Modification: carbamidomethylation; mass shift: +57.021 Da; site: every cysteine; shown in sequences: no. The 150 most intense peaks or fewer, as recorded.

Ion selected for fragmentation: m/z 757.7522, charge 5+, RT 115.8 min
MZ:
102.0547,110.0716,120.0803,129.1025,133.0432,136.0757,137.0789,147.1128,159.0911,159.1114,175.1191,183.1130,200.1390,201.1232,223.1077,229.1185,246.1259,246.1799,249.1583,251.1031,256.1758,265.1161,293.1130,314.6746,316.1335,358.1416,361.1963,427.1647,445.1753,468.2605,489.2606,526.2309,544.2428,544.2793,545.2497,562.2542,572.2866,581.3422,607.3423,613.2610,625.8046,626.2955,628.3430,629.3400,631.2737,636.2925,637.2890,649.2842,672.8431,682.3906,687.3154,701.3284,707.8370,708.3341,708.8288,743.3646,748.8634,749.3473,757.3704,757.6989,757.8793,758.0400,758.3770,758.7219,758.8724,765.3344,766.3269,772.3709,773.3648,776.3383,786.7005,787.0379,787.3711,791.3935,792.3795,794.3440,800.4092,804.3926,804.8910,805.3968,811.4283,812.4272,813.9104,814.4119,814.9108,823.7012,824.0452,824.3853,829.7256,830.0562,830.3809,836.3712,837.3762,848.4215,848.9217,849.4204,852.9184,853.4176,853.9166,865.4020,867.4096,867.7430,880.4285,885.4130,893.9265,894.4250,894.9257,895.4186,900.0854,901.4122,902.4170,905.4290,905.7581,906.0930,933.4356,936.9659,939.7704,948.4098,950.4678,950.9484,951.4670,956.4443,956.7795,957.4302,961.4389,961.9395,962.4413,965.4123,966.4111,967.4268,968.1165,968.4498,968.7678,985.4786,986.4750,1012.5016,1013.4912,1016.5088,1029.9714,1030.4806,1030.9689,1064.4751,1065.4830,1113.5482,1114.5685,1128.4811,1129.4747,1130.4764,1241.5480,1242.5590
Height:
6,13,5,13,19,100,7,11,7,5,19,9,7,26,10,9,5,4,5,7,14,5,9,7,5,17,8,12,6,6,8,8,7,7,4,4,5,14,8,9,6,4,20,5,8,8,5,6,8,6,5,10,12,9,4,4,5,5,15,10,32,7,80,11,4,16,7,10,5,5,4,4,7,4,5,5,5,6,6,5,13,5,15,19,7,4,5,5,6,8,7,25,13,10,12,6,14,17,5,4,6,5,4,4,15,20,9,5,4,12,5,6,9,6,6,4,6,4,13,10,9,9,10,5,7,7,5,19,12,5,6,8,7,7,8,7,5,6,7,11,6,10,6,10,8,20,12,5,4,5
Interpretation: EVM[+15.9949]SVSYASTNLEWLHGCPPPYHTFEEPTYVK
Estimated confidence: confident, 99%
Modifications: oxidation on M3 | Molecular formula: C172H246N40O53S2 | Calculated monoisotopic mass: 3783.7225 Da | Precursor mass error: +0.5 ppm | Explained intensity: 33% | Bonds covered: 18 of 31 | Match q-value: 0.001 | Neutral mass: 3783.725 Da
Explained peaks: Imm-Y = 136.08; a2 = 201.12; Imm-C(cam) = 133.04; b3-H2O = 358.14; y14^2 M+1 = 853.42; y14^2 = 852.92; Imm-H = 110.07; y1-H2O = 129.10; y1 = 147.11; y17^2 M+1 = 1030.48; y9 = 1113.55; y22^3 M+1 = 905.76; b2 = 229.12; y20^3 M+1 = 830.06; y5 = 607.34; y24^3 M+1 = 968.45; b6-H2O = 631.27; y16^2 = 961.44; y8 = 1012.50; y17^2 = 1029.97; Imm-Y M+1 = 137.08; b5-H2O = 544.24; Imm-W = 159.09; y16^2 M+1 = 961.94; y19^3 M+2 = 787.37; y13^2 = 804.39; y10^2 = 625.80; y22^3 = 905.43; b4-H2O = 445.18; b6 = 649.28; y20^3 = 829.73; y22^3 M+2 = 906.09; a1 = 102.05; y13^2 M+1 = 804.89; y21^3 = 867.41; y24^3 = 968.12; Imm-F = 120.08; y14^2 M+2 = 853.92; b7-H2O = 794.34; y16^2 M+2 = 962.44; y21^3 M+1 = 867.74; y13^2 M+2 = 805.40; y19^3 = 786.70; b5 = 562.25; b5-H2O M+1 = 545.25; y2 = 246.18; y19^3 M+1 = 787.04

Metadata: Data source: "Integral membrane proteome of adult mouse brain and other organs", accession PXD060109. The sample is from Mus musculus. Recorded for this sample: genotype: wild type; material: heart; extract: integral membrane fraction (carbonate-extracted); time: adult. Digestion of the proteins employed trypsin.